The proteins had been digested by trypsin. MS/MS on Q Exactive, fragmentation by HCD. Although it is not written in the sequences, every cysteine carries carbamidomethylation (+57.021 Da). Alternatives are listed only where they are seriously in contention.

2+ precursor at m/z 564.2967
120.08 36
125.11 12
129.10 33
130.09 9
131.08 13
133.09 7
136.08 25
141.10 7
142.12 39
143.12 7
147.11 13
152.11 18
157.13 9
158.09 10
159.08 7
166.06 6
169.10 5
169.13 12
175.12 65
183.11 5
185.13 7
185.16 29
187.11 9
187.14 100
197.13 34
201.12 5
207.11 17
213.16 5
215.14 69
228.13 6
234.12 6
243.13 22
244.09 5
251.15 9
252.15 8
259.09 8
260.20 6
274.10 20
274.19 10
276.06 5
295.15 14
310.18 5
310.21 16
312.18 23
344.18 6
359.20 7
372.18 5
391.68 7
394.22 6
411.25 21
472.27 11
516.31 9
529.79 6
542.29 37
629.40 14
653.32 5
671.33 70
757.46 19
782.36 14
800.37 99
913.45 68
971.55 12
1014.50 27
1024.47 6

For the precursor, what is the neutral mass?
1126.579 Da, where the mass equals 2 times (m/z − 1.00728).

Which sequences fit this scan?
LTIEEMVHR
Conf.: confident, 99%
Competing matches: none found

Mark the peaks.
158.09 -> y1-NH3, 175.12 -> y1, 187.14 -> a2, 197.13 -> b2-H2O, 215.14 -> b2, 243.13 -> int(IE), 259.09 -> int(EE), 295.15 -> y2-NH3, 310.21 -> b3-H2O, 312.18 -> y2, 344.18 -> int(TIE), 391.68 -> y6-H2O++, 394.22 -> y3-NH3, 411.25 -> y3, 542.29 -> y4, 653.32 -> y5-H2O, 671.33 -> y5, 782.36 -> y6-H2O, 800.37 -> y6, 913.45 -> y7, 1014.50 -> y8